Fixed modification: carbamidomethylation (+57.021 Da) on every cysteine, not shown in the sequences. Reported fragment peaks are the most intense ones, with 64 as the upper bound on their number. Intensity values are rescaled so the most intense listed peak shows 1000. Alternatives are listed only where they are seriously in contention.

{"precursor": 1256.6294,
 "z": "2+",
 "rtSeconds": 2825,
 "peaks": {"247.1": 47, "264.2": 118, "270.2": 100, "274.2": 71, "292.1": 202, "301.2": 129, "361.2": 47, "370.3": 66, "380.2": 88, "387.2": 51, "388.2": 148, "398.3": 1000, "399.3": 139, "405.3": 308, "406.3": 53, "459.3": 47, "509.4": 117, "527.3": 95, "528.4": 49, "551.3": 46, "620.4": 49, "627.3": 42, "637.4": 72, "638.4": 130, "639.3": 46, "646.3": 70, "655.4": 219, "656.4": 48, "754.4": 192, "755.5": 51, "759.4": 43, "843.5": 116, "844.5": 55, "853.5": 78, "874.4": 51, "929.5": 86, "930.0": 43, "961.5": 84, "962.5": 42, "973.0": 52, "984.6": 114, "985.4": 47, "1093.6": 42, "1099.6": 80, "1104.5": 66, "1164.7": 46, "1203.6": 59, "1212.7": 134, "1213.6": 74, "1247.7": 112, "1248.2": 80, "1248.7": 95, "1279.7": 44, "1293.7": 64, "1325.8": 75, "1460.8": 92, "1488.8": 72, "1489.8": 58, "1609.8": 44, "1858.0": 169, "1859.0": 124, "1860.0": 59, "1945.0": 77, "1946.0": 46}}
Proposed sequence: QYLYSPSGQYILDMVVQEPPGK [confident, 99%]
Modifications: none
Precursor mass error: +3.5 ppm
Intensity explained: 70%
Cleavages seen: 14 of 21
Species: Nitrosopumilus maritimus
Assignments: 301.2 (y3 +PGK), 398.3 (y4 +P), 527.3 (y5 +E), 754.4 (y7 +VQ), 853.5 (y8 +V), 984.6 (y9 +M), 1099.6 (y10 +D), 1212.7 (y11 +L), 1325.8 (y12 +I), 1488.8 (y13 +Y), 929.5 (y17^2+), 1945.0 (y18 +S), 973.0 (y18^2+), 292.1 (b2 +QY), 405.3 (b3 +L), 380.2 (y4-18), 509.4 (y5-18), 274.2 (b2-18), 387.2 (b3-18), 388.2 (b3-17), 551.3 (b4-17), 264.2 (a2), 627.3 (a5), 638.4 (b5-17 or y6-17), 655.4 (b5 or y6), 1858.0 (y17 or b16), 1247.7 (precursor-18^2+), 399.3 (y4 isotope), 406.3 (b3 isotope), 755.5 (y7 isotope), 985.4 (y9 isotope), 1213.6 (y11 isotope), 1489.8 (y13 isotope), 1946.0 (y18 isotope)

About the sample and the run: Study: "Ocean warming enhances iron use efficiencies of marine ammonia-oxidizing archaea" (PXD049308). Species of origin: Nitrosopumilus maritimus SCM1. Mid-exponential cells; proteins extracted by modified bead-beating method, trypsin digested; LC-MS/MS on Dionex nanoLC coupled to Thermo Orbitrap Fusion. The sample: strain: SCM1; material: whole cells; medium: trace metal clean medium with 1 mM ammonia. The digestion used trypsin. MS used: Orbitrap Fusion. MS2 resolution: low (0.5 m/z tolerance).